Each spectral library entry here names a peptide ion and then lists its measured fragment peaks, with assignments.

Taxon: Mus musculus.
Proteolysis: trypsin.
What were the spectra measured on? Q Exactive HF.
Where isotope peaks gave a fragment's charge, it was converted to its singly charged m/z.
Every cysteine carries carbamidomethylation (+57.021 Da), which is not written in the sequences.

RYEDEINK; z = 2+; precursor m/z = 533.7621
74.06 66
84.04 129 immonium E-18
84.08 618 immonium K-17
86.10 908 immonium L/I
87.06 129 immonium N
88.04 52 immonium D
101.07 42
102.05 163 immonium E
104.05 62
110.07 397
116.07 54
129.10 999 y1-18
130.09 369 y1-17
136.08 153 immonium Y
143.08 46
147.11 503 y1
156.08 119
161.09 78
171.08 38
171.15 399
175.12 136
178.05 85
181.06 77
189.09 64
198.12 39
199.07 68
199.14 93
201.12 88
209.09 139
210.02 44
215.14 50
226.12 387
227.07 104
231.10 56
239.09 51
239.12 140
244.13 133 y2-17
258.14 81
260.20 45
261.16 340 y2
276.16 39
299.06 41
307.14 53
314.21 40
342.09 41
363.19 74
449.21 56 b3
464.23 158
515.22 53
525.25 88 p-17(2+)
547.21 48 b4-17
564.24 456 b4
575.26 66
593.28 155
665.29 124 a5
676.26 39 b5-17
693.28 810 b5
754.28 55
778.37 130 a6
806.37 192 b6
869.31 55
920.41 65 b7
921.40 121
1066.51 522 p
How sure: confident

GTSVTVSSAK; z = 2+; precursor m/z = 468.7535
65.58 53
69.04 102
70.07 94
72.08 406 immonium V
74.06 440 immonium T
84.08 184 immonium K-17
86.06 283
86.10 94
94.59 53
110.07 250
112.09 74
113.07 396
129.10 336 y1-18
130.09 155 y1-17
131.08 672 a2
136.08 59
141.07 272 b2-18
141.10 194
143.08 94
147.11 311 y1
149.02 155
149.56 47
150.16 55
154.99 50
159.08 405 b2
159.11 622 SV-28 internal
161.09 59
171.08 58
171.11 55
173.13 181
179.62 53
183.08 135
187.11 169 SV internal
200.10 105
201.12 196 y2-17
210.09 417
218.15 248 y2
224.14 69
228.10 521 b3-18
230.11 180
238.12 175
239.11 71
246.11 85 b3
270.14 120
281.16 174
288.15 87 y3-17
299.17 119
299.59 55
305.18 276 y3
309.16 75
327.17 127 b4-18
369.21 88
370.19 112
380.71 425 y8-18(2+)
392.21 630 y4
410.20 78
491.28 318 y5
592.33 999 y6
602.32 75
660.83 58
683.98 61
778.43 83 y8
How sure: confident